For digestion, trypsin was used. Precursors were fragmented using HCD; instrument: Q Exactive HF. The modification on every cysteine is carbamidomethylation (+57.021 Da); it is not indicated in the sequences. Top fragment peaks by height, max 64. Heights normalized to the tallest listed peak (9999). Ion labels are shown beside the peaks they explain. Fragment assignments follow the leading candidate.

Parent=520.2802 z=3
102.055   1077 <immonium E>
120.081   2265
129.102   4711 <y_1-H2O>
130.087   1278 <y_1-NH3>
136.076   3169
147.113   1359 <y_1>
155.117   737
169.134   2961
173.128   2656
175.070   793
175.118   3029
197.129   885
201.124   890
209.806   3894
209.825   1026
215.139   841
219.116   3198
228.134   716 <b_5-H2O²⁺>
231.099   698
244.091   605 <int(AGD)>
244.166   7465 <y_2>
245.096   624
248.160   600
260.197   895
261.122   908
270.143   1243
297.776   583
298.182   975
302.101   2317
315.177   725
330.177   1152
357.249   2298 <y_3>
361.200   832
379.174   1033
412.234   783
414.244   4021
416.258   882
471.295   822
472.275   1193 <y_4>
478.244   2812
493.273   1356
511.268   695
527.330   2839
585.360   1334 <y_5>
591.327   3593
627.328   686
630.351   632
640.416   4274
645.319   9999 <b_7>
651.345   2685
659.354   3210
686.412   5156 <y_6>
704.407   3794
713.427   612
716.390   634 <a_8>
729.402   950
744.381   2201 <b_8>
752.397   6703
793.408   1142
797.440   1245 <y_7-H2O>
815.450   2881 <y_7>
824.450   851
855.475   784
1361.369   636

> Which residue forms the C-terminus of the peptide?
K, lysine.

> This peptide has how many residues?
Its length is 15 residues.

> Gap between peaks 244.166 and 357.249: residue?
It works out to 113.083, which fits leucine or isoleucine (L/I) (residue mass 113.084).

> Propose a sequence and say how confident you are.
KTTAAGDVETIDLPK
How sure: 99%
Also possible: none close

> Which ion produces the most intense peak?
The annotation at m/z 645.319 is b_7, which stands for the first 7 residues (KTTAAGD), charge 1+.